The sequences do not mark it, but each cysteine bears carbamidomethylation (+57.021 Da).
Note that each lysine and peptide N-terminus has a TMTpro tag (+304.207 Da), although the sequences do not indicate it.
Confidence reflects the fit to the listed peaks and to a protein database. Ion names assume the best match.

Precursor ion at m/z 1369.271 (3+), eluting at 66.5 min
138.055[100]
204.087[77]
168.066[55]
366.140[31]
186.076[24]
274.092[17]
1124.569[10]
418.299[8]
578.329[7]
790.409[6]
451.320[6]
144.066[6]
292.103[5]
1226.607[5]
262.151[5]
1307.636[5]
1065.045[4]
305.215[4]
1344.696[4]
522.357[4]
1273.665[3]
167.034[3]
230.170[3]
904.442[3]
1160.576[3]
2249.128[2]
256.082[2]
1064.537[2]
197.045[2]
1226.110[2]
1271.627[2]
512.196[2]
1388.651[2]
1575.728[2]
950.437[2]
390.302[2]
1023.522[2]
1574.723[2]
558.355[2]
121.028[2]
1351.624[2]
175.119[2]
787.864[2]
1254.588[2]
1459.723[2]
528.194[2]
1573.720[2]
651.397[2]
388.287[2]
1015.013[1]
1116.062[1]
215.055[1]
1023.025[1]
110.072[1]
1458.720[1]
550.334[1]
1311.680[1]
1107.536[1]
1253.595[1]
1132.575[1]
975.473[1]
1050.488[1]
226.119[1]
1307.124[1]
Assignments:
- y1+ +R, 175.119
- y2+ +S, 262.151
- b1+ +L, 418.299
- b2+ +C, 578.329
- b4+ +PD, 790.409
- b5+ +C, 950.437
- b7+ +PL, 1160.576
- b8+ +L, 1273.665
- b9+ +A, 1344.696
- a1+, 390.302
- a2+, 550.334
- a7+, 1132.575
- ox HexNAc fragment, 138.055
- ox HexNAc fragment, 144.066
- ox HexNAc-2H2O, 168.066
- ox HexNAc-H2O, 186.076
- ox HexNAc, 204.087
- ox NeuAc-H2O, 274.092
- ox NeuAc, 292.103
- ox HexHexNAc, 366.140
- ox HexHexNAcFuc, 512.196
- ox Hex2HexNAc, 528.194
- Y0++, 1023.025
- Y1++, 1124.569
- Y2++, 1226.110
- Y3++, 1307.124
- whole tag, 305.215
- Y0++ iso1, 1023.522
- Y2++ iso1, 1226.607
- Y3++ iso1, 1307.636
Sequences that fit:
1) LCPDCPLLAPLN[+2059.7349]DSR at M+1 (0.90)
PTMs: an N-glycan of composition HexNAc4Hex5Fuc1NeuAc1 on N12
Chemical formula: C160[13C]7H275N27[15N]2O84S2
Theoretical neutral mass: 4103.7756 Da
Explained intensity: 85%
Bonds covered: 9 of 14
Taxon: Bos taurus
Measured neutral mass: 4104.791 Da (M+1 peak)
Residues the ladder does not order: P3-D4, P6-L7, P10-D13

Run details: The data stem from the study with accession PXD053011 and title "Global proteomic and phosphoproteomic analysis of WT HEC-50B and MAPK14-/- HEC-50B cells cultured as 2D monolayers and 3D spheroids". Sampled organism(s): Homo sapiens. Experimental condition: strain: HEC-50B; material: cells; time: 12 days culture; extract: phosphopeptides (Fe-NTA enrichment); mixed conditions: wild type and MAPK14 knockout, 2D monolayer and 3D spheroid; fraction: 3. Digestion: trypsin. Instrument and fragmentation method: Orbitrap Exploris 480, HCD.